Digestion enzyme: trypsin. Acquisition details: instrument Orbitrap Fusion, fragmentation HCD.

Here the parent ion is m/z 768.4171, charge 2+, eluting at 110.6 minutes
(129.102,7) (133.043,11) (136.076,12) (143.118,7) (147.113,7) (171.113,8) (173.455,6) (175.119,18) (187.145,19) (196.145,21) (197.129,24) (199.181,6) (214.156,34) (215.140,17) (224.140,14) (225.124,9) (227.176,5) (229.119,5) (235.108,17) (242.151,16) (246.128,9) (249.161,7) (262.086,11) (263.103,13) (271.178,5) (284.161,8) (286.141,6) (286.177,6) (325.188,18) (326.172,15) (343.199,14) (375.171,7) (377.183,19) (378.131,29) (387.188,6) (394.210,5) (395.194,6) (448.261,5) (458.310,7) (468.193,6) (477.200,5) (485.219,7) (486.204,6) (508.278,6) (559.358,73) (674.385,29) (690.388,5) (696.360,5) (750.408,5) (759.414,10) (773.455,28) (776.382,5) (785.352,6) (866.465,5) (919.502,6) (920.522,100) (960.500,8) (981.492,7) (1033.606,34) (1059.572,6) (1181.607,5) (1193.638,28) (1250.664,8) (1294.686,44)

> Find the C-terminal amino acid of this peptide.
Arginine, written R.

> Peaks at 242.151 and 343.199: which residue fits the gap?
The match is threonine (T): gap 101.048, residue mass 101.048.

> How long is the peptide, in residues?
Its length is 13 residues.

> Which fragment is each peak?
{"175.119": "y1 +R", "458.310": "y4 +GLL", "559.358": "y5 +T", "674.385": "y6 +D", "773.455": "y7 +V", "920.522": "y8 +F", "1033.606": "y9 +I", "1193.638": "y10 +C[Carbamidomethyl]", "1294.686": "y11 +T", "242.151": "b2 +QL", "343.199": "b3 +T", "271.178": "y2-NH3", "224.140": "b2-H2O", "225.124": "b2-NH3", "325.188": "b3-H2O", "326.172": "b3-NH3", "485.219": "b4-H2O", "486.204": "b4-NH3", "214.156": "a2", "759.414": "prec-H2O++", "143.118": "internal-GL-CO", "171.113": "internal-GL", "187.145": "internal-LT-CO", "197.129": "internal-LT-H2O", "199.181": "internal-LL-CO", "215.140": "internal-LT", "227.176": "internal-LL", "262.086": "internal-TC[Carbamidomethyl]", "375.171": "internal-LTC[Carbamidomethyl]", "387.188": "internal-DTGL", "133.043": "imm C(cam)"}

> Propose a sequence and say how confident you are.
- QLTC[Carbamidomethyl]IFVDTGLLR, 99%

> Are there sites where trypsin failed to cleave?
No missed cleavages.